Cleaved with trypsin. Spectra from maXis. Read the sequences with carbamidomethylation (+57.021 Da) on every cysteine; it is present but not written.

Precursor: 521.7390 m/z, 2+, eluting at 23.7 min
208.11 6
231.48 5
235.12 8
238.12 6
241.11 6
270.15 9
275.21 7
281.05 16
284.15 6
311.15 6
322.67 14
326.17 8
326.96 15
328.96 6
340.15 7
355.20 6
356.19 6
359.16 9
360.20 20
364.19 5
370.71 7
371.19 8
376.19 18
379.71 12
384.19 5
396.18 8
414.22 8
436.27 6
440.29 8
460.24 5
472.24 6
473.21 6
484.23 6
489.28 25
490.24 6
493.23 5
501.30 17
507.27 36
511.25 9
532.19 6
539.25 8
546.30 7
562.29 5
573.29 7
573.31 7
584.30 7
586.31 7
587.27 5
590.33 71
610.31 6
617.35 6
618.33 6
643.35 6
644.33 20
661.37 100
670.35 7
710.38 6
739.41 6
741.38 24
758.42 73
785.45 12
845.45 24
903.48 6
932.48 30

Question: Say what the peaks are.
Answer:
y3 +QGR 360.20
y4 +F 507.27
y5 +H 644.33
y5^2 322.67
y6 +P 741.38
y6^2 371.19
y4-NH3 490.24

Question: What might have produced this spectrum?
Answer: ADDPHFQGR - 98%

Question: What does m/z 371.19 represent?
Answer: m/z 371.19 is due to y6^2, that is, the last 6 residues (PHFQGR), charge 2+.